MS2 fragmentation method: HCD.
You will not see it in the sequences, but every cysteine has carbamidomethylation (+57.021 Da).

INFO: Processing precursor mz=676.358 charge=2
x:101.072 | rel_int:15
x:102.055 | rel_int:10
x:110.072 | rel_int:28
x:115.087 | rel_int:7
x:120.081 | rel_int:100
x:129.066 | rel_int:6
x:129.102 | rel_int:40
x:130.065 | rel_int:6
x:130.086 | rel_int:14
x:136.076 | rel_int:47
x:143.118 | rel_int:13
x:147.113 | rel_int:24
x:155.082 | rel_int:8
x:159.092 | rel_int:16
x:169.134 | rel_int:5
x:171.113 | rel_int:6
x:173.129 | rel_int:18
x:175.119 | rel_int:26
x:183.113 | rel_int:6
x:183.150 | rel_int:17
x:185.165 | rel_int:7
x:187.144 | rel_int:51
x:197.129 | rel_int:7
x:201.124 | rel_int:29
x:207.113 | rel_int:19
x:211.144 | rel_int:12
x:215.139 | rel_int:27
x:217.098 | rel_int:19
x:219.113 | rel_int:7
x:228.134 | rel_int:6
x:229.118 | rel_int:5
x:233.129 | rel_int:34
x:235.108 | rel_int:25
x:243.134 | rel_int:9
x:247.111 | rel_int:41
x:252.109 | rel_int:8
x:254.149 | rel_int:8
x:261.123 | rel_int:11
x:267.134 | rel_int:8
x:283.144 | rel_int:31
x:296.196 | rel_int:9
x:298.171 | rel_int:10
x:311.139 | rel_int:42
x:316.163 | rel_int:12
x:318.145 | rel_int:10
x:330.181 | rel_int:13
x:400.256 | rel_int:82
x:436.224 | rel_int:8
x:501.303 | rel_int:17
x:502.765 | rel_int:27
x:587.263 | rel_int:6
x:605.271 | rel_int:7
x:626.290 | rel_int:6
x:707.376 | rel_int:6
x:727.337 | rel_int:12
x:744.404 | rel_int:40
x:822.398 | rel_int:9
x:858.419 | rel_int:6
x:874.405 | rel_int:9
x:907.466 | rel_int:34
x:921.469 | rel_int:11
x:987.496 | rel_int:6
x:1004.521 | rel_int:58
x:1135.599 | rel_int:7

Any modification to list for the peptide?
None.

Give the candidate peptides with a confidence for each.
FSLPYGWTPGVK (99%)

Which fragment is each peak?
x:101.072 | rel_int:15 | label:unassigned
x:102.055 | rel_int:10 | label:unassigned
x:110.072 | rel_int:28 | label:unassigned
x:115.087 | rel_int:7 | label:unassigned
x:120.081 | rel_int:100 | label:immonium F
x:129.066 | rel_int:6 | label:unassigned
x:129.102 | rel_int:40 | label:y1-H2O
x:130.065 | rel_int:6 | label:unassigned
x:130.086 | rel_int:14 | label:y1-NH3
x:136.076 | rel_int:47 | label:immonium Y
x:143.118 | rel_int:13 | label:unassigned
x:147.113 | rel_int:24 | label:y1
x:155.082 | rel_int:8 | label:int(PG)
x:159.092 | rel_int:16 | label:immonium W
x:169.134 | rel_int:5 | label:unassigned
x:171.113 | rel_int:6 | label:unassigned
x:173.129 | rel_int:18 | label:int(SL-CO)
x:175.119 | rel_int:26 | label:unassigned
x:183.113 | rel_int:6 | label:int(SL-H2O)
x:183.150 | rel_int:17 | label:int(LP-CO)
x:185.165 | rel_int:7 | label:unassigned
x:187.144 | rel_int:51 | label:unassigned
x:197.129 | rel_int:7 | label:unassigned
x:201.124 | rel_int:29 | label:int(SL)
x:207.113 | rel_int:19 | label:a2
x:211.144 | rel_int:12 | label:int(LP)
x:215.139 | rel_int:27 | label:unassigned
x:217.098 | rel_int:19 | label:b2-H2O
x:219.113 | rel_int:7 | label:unassigned
x:228.134 | rel_int:6 | label:unassigned
x:229.118 | rel_int:5 | label:unassigned
x:233.129 | rel_int:34 | label:int(PY-CO)
x:235.108 | rel_int:25 | label:b2
x:243.134 | rel_int:9 | label:unassigned
x:247.111 | rel_int:41 | label:unassigned
x:252.109 | rel_int:8 | label:unassigned
x:254.149 | rel_int:8 | label:int(PGV)
x:261.123 | rel_int:11 | label:int(PY)
x:267.134 | rel_int:8 | label:unassigned
x:283.144 | rel_int:31 | label:unassigned
x:296.196 | rel_int:9 | label:unassigned
x:298.171 | rel_int:10 | label:unassigned
x:311.139 | rel_int:42 | label:unassigned
x:316.163 | rel_int:12 | label:unassigned
x:318.145 | rel_int:10 | label:int(PYG)
x:330.181 | rel_int:13 | label:b3-H2O
x:400.256 | rel_int:82 | label:y4
x:436.224 | rel_int:8 | label:unassigned
x:501.303 | rel_int:17 | label:y5
x:502.765 | rel_int:27 | label:y9++
x:587.263 | rel_int:6 | label:unassigned
x:605.271 | rel_int:7 | label:int(PYGWT)
x:626.290 | rel_int:6 | label:unassigned
x:707.376 | rel_int:6 | label:unassigned
x:727.337 | rel_int:12 | label:unassigned
x:744.404 | rel_int:40 | label:y7
x:822.398 | rel_int:9 | label:unassigned
x:858.419 | rel_int:6 | label:unassigned
x:874.405 | rel_int:9 | label:unassigned
x:907.466 | rel_int:34 | label:y8
x:921.469 | rel_int:11 | label:unassigned
x:987.496 | rel_int:6 | label:y9-NH3
x:1004.521 | rel_int:58 | label:y9
x:1135.599 | rel_int:7 | label:unassigned

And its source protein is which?
Myeloperoxidase (MPO, P05164), residues 207 to 218.

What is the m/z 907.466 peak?
It is y8 at m/z 907.466: the last 8 residues (YGWTPGVK), charge 1+.

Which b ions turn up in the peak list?
b2.

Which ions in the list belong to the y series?
y1, y4, y5, y7, y8 and y9.